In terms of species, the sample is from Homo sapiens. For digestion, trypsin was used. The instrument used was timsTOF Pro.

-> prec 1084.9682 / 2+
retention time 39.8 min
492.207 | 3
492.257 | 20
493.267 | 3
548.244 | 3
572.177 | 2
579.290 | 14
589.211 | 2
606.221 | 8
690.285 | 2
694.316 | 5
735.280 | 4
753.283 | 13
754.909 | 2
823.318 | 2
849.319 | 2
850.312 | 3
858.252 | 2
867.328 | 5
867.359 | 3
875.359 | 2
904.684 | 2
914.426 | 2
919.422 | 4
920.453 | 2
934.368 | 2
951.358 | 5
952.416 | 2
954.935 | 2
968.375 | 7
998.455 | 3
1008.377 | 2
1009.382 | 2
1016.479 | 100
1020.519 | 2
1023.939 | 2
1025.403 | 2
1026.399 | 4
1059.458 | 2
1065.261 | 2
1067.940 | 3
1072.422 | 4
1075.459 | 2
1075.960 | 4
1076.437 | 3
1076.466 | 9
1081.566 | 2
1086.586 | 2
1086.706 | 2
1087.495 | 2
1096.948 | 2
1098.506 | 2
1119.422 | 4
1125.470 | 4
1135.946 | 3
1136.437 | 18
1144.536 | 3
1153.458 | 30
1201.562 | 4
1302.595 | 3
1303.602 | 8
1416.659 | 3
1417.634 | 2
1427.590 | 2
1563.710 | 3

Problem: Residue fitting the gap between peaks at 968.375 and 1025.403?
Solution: The gap is 57.028, which matches glycine (G), residue mass 57.021.

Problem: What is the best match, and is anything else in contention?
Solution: SC(+71.04)NTEFNTGQPPQDSPYGR
Est. probability: 99%
Other candidates: none

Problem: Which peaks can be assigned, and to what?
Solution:
492.257 → y4
579.290 → y5
694.316 → y6
919.422 → y8
1016.479 → y9
1144.536 → y10
1201.562 → y11
1302.595 → y12
1416.659 → y13
1563.710 → y14
606.221 → b5
753.283 → b6
867.328 → b7
968.375 → b8
1025.403 → b9
1153.458 → b10
998.455 → y9-H2O
735.280 → b6-H2O
849.319 → b7-H2O
850.312 → b7-NH3
951.358 → b8-NH3
1008.377 → b9-NH3
1136.437 → b10-NH3
1075.960 → parent-H2O++
1076.466 → parent-NH3++
492.207 → int. NTEF
1009.382 → b9-NH3 M+1

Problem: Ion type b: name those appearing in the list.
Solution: b5, b6, b7, b8, b9 and b10.

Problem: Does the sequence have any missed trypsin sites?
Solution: No site was missed.

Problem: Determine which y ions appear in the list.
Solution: y4, y5, y6, y8, y9, y10, y11, y12, y13 and y14.